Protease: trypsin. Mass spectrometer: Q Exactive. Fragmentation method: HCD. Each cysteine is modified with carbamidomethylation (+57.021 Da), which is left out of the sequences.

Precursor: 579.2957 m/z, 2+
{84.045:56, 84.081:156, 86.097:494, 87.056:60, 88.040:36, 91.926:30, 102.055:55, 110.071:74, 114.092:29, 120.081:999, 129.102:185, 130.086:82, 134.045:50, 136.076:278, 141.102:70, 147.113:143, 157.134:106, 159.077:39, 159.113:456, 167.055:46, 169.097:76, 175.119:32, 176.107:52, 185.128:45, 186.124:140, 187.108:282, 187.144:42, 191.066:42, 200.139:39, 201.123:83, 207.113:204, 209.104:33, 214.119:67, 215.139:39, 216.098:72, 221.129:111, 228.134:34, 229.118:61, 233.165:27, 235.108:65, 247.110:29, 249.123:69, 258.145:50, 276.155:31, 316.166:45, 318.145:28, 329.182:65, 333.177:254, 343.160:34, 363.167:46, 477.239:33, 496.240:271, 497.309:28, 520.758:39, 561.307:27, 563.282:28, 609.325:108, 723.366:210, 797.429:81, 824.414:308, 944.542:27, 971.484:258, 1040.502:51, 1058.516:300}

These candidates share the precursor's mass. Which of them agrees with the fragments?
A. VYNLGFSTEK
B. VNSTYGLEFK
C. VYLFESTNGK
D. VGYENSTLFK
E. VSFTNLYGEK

VSFTNLYGEK, candidate E. Compare the matched b and y ions: 3 for A, 3 for B, 2 for C, 2 for D and 10 for E.

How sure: 0.99
Matched peaks: immonium E-H2O (84.045), immonium K-NH3 (84.081), immonium L/I (86.097), immonium N (87.056), immonium E (102.055), immonium F (120.081), y1-H2O (129.102), y1-NH3 (130.086), immonium Y (136.076), y1 (147.113), a2 (159.113), b2-H2O (169.097), b2 (187.108), internal NL-CO (200.139), internal SF-CO (207.113), internal TN (216.098), internal FT-CO (221.129), internal NL (228.134), internal SF (235.108), internal FT (249.123), y2-H2O (258.145), y2 (276.155), b3-H2O (316.166), internal TNL (329.182), y3 (333.177), internal FTN (363.167), y8-H2O++ (477.239), y4 (496.240), y9-H2O++ (520.758), y5 (609.325), y6 (723.366), y7 (824.414), y8 (971.484), y9-H2O (1040.502), y9 (1058.516)